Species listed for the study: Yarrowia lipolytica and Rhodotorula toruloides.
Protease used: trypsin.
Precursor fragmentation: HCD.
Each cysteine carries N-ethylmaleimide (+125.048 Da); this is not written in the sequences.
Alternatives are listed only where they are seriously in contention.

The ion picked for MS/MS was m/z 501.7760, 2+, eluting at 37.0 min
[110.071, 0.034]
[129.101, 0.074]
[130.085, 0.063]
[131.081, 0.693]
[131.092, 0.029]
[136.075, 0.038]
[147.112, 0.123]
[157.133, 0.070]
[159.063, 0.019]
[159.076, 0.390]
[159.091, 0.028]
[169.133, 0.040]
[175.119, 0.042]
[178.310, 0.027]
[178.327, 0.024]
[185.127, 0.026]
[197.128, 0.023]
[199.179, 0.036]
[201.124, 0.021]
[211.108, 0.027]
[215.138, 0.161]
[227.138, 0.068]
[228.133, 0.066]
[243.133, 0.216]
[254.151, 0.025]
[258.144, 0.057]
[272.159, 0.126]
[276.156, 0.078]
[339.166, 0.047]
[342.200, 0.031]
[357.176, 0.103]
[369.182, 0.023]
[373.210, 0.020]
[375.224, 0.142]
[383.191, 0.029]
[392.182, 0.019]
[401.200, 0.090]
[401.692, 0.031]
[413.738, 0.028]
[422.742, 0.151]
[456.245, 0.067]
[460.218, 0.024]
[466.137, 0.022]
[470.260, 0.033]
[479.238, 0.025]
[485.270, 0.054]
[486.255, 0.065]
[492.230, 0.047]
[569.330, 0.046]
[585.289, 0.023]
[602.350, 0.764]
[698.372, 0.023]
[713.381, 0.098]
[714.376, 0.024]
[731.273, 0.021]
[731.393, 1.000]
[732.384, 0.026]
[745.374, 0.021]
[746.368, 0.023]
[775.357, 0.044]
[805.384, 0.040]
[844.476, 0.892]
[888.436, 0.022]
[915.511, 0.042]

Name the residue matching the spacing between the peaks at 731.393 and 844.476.
The match is leucine or isoleucine (L/I): gap 113.083, residue mass 113.084.

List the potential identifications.
SALEVQVEK (confidence 99%)

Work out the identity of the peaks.
129.101: y1-H2O, 130.085: y1-NH3, 131.081: a2, 147.112: y1, 157.133: AL-CO internal, 159.076: b2, 185.127: AL internal, 215.138: LE-CO internal, 228.133: VQ internal, 243.133: LE internal, 254.151: b3-H2O, 258.144: y2-H2O, 272.159: b3, 276.156: y2, 339.166: EVQ-H2O internal, 342.200: LEV internal, 357.176: EVQ internal, 373.210: a4, 375.224: y3, 383.191: b4-H2O, 401.200: b4, 413.738: y7-H2O^2, 422.742: y7^2, 456.245: EVQV internal, 470.260: LEVQ internal, 485.270: y4-H2O, 486.255: y4-NH3, 602.350: y5, 713.381: y6-H2O, 731.393: y6, 844.476: y7, 915.511: y8

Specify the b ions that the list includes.
b2, b3 and b4.

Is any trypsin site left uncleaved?
Count: 0.